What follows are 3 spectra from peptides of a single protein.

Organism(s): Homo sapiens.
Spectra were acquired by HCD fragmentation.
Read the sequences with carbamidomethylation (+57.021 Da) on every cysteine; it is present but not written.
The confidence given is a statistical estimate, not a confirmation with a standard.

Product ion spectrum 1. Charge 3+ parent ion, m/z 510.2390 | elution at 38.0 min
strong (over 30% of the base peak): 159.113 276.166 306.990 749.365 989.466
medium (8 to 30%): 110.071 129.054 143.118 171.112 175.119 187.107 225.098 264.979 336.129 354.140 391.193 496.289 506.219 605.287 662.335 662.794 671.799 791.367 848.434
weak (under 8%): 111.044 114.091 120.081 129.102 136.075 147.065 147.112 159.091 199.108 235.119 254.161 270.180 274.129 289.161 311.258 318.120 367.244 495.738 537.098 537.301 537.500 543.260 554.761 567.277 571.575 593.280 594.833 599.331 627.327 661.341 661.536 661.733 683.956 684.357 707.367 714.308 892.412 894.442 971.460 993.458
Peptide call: SVESHPTWVDDTR 99%
Annotation: 110.071: immonium H | 159.091: immonium W | 159.113: a2 | 171.112: int(PT-CO) | 175.119: y1 | 187.107: b2 | 199.108: int(PT) | 225.098: int(SH) | 235.119: int(HP) | 276.166: y2 | 336.129: int(ESH-H2O) | 354.140: int(ESH) | 391.193: y3 | 506.219: y4 | 554.761: y9-H2O 2+ | 605.287: y5 | 662.794: y11-H2O 2+ | 671.799: y11 2+ | 714.308: int(PTWVDD) | 791.367: y6 | 892.412: y7 | 971.460: y8-H2O | 989.466: y8

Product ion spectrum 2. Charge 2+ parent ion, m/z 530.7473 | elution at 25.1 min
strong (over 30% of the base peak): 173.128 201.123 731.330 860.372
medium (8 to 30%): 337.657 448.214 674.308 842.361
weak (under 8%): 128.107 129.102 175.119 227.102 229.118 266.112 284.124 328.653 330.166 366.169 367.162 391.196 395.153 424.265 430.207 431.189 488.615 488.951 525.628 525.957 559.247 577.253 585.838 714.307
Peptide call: TVEGPEGSER 99%
Annotation: 173.128: a2 | 175.119: y1 | 201.123: b2 | 227.102: int(PE) | 229.118: int(VE) | 266.112: int(EGP-H2O) | 284.124: int(EGP) | 328.653: y6-H2O 2+ | 330.166: b3 | 337.657: y6 2+ | 366.169: y7 2+ | 391.196: y3 | 430.207: y4-H2O | 431.189: y4-NH3 | 448.214: y4 | 559.247: y5-H2O | 577.253: y5 | 674.308: y6 | 714.307: y7-NH3 | 731.330: y7 | 842.361: y8-H2O | 860.372: y8

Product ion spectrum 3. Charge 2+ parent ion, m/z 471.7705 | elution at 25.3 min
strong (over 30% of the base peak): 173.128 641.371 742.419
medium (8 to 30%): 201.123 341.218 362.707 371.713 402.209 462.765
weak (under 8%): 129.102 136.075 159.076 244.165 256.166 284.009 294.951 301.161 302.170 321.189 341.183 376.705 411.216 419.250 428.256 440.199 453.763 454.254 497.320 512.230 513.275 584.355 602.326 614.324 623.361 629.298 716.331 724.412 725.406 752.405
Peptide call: SLTGSRPPK 99%
Annotation: 129.102: y1-H2O | 159.076: int(TG) | 173.128: a2 | 201.123: b2 | 244.165: y2 | 301.161: int(GSR) | 302.170: b3 | 321.189: y6 2+ | 341.183: b4-H2O | 341.218: y3 | 362.707: y7-H2O 2+ | 371.713: y7 2+ | 402.209: int(TGSR) | 419.250: y8-H2O 2+ | 428.256: y8 2+ | 462.765: precursor-H2O 2+ | 497.320: y4 | 584.355: y5 | 602.326: b6 | 623.361: y6-H2O | 641.371: y6 | 724.412: y7-H2O | 742.419: y7

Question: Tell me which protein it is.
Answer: Early estrogen-induced gene 1 protein (EEIG1, Q5T9C2).

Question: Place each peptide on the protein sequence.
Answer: SLTGSRPPK (189-197), TVEGPEGSER (274-283), SVESHPTWVDDTR (311-323).

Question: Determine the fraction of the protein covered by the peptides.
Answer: 32 of 384 residues (8%).